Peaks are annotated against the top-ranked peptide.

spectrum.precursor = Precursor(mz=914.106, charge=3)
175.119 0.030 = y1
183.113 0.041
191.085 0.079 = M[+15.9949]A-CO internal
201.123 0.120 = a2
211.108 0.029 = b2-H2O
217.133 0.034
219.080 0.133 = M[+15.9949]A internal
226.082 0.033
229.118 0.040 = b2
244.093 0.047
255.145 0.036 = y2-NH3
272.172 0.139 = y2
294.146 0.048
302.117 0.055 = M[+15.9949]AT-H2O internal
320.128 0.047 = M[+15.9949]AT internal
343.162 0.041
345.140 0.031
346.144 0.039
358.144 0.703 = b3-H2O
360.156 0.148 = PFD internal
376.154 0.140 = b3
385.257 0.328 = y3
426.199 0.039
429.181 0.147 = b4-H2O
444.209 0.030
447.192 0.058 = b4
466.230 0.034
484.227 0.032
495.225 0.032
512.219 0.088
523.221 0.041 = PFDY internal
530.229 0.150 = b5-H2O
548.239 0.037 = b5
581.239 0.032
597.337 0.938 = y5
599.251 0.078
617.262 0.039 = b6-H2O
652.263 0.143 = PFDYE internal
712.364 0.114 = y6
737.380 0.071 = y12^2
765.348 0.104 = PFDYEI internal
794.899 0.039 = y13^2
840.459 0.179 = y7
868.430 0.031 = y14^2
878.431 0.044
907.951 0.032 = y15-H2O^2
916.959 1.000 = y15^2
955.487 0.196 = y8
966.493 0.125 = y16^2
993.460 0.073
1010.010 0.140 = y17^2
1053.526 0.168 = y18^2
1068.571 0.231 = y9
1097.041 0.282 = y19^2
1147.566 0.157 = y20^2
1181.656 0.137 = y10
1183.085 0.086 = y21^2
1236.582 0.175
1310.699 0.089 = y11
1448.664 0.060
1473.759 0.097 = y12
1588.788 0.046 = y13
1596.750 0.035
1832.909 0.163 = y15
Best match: EVM[+15.9949]ATSSSVPFDYEILDKDPDIPR
ID confidence: secure
Alternative assignments: none in contention
Modifications: oxidation on M3
Formula: C120H186N28O43S
Monoisotopic mass: 2739.2949 Da
Cleavages seen: 21 of 23
Protein: Protein kinase domain-containing protein (KIW84_060781, A0A9D4W3U7)
Protein's organism: Pisum sativum
Measured neutral mass: 2739.296 Da
Residues whose order the peaks leave open: E1-V2, P20-D21

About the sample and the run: Organism of origin: Lathyrus oleraceus. Conditions of this sample: material: chloroplast membrane fraction; extract: sucrose gradient membrane fraction, in-gel tryptic digest. Peptides were generated by digestion with trypsin. Measured on Orbitrap Eclipse.